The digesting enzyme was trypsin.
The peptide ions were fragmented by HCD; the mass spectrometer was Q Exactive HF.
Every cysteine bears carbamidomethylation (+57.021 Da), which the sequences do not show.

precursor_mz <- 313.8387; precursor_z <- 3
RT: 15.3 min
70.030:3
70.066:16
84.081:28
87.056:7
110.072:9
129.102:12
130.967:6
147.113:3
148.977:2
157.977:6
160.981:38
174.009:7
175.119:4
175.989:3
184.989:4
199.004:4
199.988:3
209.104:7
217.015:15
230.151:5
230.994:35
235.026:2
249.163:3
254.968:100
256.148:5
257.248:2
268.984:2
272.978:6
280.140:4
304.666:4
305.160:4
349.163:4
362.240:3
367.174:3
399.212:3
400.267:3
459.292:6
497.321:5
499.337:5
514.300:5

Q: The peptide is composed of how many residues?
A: Residue count: 9.

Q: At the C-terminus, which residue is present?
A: It is lysine (K).

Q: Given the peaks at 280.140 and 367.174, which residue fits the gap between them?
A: Delta = 87.034; match: serine (S) (residue mass 87.032).

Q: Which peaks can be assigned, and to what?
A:
- y1, 147.113
- y3, 362.240
- y4, 459.292
- y4++, 230.151
- b2, 209.104
- b3, 280.140
- b4, 367.174
- y1-H2O, 129.102
- b4-H2O, 349.163
- immonium P, 70.066
- immonium K-NH3, 84.081
- immonium N, 87.056
- immonium H, 110.072

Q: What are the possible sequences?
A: HAASNPSKK (prob. 99%)

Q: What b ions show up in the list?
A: b2, b3 and b4.

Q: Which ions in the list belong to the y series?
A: y1, y3 and y4.